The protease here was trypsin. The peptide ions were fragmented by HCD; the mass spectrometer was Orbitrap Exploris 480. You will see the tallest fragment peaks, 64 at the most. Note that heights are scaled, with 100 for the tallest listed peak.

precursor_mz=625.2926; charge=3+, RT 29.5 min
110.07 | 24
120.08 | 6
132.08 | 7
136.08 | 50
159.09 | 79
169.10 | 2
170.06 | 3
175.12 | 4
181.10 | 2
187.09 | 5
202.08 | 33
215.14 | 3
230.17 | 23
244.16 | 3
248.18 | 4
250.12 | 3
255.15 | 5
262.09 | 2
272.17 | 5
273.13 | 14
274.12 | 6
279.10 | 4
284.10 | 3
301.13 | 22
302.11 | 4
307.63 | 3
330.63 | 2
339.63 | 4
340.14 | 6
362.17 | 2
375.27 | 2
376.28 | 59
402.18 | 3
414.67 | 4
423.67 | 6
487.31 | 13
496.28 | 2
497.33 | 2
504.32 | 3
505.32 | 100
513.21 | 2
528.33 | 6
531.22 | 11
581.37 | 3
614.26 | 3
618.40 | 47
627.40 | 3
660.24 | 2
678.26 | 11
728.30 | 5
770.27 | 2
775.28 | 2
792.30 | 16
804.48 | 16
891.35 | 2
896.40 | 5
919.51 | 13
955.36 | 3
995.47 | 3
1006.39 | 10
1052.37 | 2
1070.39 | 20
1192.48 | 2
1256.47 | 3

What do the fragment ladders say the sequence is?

The uncharged mass of the precursor at m/z 625.2926 (3+) is 1872.856 Da.

y series read C-terminus first; origin at water plus a proton (19.018):
y1 376.28: +357.26 = K(+229.16)
y2 505.32: +129.04 = E
y3 618.40: +113.08 = L/I
y4 804.48: +186.08 = W
y5 919.51: +115.03 = D
Step from the final y ion to the whole peptide (MH+): 954.35 = a gap of unknown composition

b ladder, starting at 1.007 for a proton, read from the N-terminus:
b2 301.13: +300.12 = a gap consistent with H + Y, or N + W
b3 402.18: +101.05 = T
b4 531.22: +129.04 = E
b5 678.26: +147.04 = M(+15.99)
b6 792.30: +114.04 = N
b7 955.36: +163.06 = Y
b8 1070.39: +115.03 = D
b9 1256.47: +186.08 = W
Going from the last b ion to the whole peptide (MH+ minus water): 599.38 = a gap of unknown composition

That gives [gap 300.12]TEM(+15.99)NYDWLEK(+229.16); these steps do not settle the rest. Mass does not tell L from I, so L stands for either.

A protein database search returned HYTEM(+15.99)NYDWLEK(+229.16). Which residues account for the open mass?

HY weighs 300.122, for the gap of 300.12.
Peptide mass: 1872.856 Da (calculated).

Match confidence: near certain, 99%
Fragment annotation: 376.28 (y1), 505.32 (y2), 618.40 (y3), 804.48 (y4), 919.51 (y5), 301.13 (b2), 402.18 (b3), 531.22 (b4), 678.26 (b5), 339.63 (b5^2+), 792.30 (b6), 955.36 (b7), 1070.39 (b8), 1256.47 (b9), 487.31 (y2-H2O), 244.16 (y2-H2O^2+), 513.21 (b4-H2O), 614.26 (b5-CH4SO), 660.24 (b5-H2O), 330.63 (b5-H2O^2+), 728.30 (b6-CH4SO), 775.28 (b6-NH3), 1006.39 (b8-CH4SO), 1052.37 (b8-H2O), 1192.48 (b9-CH4SO), 273.13 (a2), 262.09 (internal M(+15.99)N), 274.12 (internal DW-CO), 279.10 (internal YD), 302.11 (internal DW), 110.07 (Imm-H), 136.08 (Imm-Y), 159.09 (Imm-W), 230.17 (intact tag)